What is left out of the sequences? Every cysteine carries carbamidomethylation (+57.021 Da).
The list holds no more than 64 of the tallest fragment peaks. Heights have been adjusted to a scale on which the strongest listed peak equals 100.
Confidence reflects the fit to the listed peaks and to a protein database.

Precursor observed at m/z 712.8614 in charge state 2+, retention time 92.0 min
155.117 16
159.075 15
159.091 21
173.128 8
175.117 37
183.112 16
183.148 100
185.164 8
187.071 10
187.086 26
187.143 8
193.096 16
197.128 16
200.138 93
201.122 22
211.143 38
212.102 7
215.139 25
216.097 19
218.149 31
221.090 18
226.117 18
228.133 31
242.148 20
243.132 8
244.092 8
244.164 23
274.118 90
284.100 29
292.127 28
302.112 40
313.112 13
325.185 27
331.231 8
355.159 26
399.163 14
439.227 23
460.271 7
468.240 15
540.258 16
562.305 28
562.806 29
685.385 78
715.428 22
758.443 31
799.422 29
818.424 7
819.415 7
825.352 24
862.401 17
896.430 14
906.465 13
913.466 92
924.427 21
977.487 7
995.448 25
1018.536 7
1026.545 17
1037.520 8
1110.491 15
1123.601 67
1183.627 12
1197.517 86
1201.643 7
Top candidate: DWPINNPQELAK - 0.99
PTMs: none
Formula: C64H97N17O20
Error: -0.9 ppm
Explained intensity: 48%
Bond coverage: 8 of 11
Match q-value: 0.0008
Order taken from the database: D1-W2, P7-Q8, A11-K12
Ions assigned:
- 159.091: imm(W)
- 200.138: y2-H2O
- 201.122: y2-NH3
- 218.149: y2
- 274.118: a2
- 284.100: b2-H2O
- 302.112: b2
- 325.185: internal-PIN
- 331.231: y3
- 355.159: internal-PQE
- 399.163: b3
- 439.227: internal-PINN
- 460.271: y4
- 468.240: internal-PQEL
- 562.305: y10^2
- 562.806: y10^2 M+1
- 685.385: y6
- 799.422: y7
- 896.430: y8-NH3
- 913.466: y8
- 1026.545: y9
- 1123.601: y10

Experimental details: Proteins were cut into peptides with trypsin. MS/MS acquired on Q Exactive.